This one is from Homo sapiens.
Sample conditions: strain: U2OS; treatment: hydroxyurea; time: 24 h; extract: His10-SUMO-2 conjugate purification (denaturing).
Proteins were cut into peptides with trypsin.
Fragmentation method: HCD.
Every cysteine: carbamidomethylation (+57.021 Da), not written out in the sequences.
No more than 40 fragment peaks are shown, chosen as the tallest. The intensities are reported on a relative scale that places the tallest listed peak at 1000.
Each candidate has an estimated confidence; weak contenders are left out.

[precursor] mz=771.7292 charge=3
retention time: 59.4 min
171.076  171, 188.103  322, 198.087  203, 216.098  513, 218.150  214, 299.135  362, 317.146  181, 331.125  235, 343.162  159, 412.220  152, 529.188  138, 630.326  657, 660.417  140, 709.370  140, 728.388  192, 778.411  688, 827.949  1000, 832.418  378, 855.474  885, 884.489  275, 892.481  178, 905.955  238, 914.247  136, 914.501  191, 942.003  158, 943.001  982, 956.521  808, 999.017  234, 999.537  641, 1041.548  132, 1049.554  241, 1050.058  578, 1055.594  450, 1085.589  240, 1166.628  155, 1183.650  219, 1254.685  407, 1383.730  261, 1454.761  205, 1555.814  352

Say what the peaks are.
[(218.150, "y(2)+ +AK"), (630.326, "y(5)+ +PWE"), (855.474, "y(7)+ +PK"), (956.521, "y(8)+ +T"), (1055.594, "y(9)+ +V"), (1183.650, "y(10)+ +Q"), (1254.685, "y(11)+ +A"), (1383.730, "y(12)+ +E"), (1454.761, "y(13)+ +A"), (1555.814, "y(14)+ +T"), (778.411, "y(14)++"), (827.949, "y(15)++ +V"), (884.489, "y(16)++ +L"), (942.003, "y(17)++ +D"), (999.017, "y(18)++ +N"), (1049.554, "y(19)++ +T"), (216.098, "b(2)+ +NT"), (317.146, "b(3)+ +T"), (1166.628, "y(10)-NH3+"), (198.087, "b(2)-H2O+"), (299.135, "b(3)-H2O+"), (529.188, "b(5)-NH3+"), (188.103, "a(2)+"), (331.125, "TND internal"), (343.162, "NDL internal"), (709.370, "PKPWEA internal"), (1050.058, "y(19)++ 13C")]

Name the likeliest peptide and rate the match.
NTTNDLVTAEAQVTPKPWEAK
Estimated probability: 99%

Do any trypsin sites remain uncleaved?
No, none.

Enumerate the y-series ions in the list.
y2, y5, y7, y8, y9, y10, y11, y12, y13, y14, y15, y16, y17, y18 and y19.